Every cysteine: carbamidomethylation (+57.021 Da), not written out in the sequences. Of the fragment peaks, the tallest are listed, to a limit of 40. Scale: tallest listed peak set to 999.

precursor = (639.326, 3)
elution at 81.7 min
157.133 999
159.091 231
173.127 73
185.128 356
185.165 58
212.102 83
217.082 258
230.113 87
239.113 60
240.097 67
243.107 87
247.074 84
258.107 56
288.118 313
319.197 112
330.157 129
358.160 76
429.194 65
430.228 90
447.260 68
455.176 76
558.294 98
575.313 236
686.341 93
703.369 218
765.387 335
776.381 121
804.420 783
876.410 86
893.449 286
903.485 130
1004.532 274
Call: ALGGGWNQQTVTQQQTAK
Confidence in the match: 0.90
Modified residues: none
Calculated monoisotopic mass: 1914.9548 Da
Matched intensity: 65%
Bonds covered: 8 of 17
Source protein: Outer membrane protein OprM (oprM, Q51487)
Species: Pseudomonas aeruginosa
Neutral mass: 1914.956 Da
Peak annotations:
157.133  a2
159.091  imm W
185.128  b2
212.102  int. QT-18
230.113  int. QT
243.107  int. NQ
319.197  y3
430.228  y4-17
447.260  y4
558.294  y5-17
575.313  y5
686.341  y6-17
703.369  y6
804.420  y7
903.485  y8
1004.532  y9

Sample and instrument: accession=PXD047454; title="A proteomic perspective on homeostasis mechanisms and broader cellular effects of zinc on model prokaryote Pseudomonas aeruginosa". The material is from Pseudomonas aeruginosa PAO1. Sample details: material: cells; medium: M9 minimal medium; time: 16 h (mid-log phase). The peptides come from proteins digested with trypsin. The peptides were measured on Q Exactive.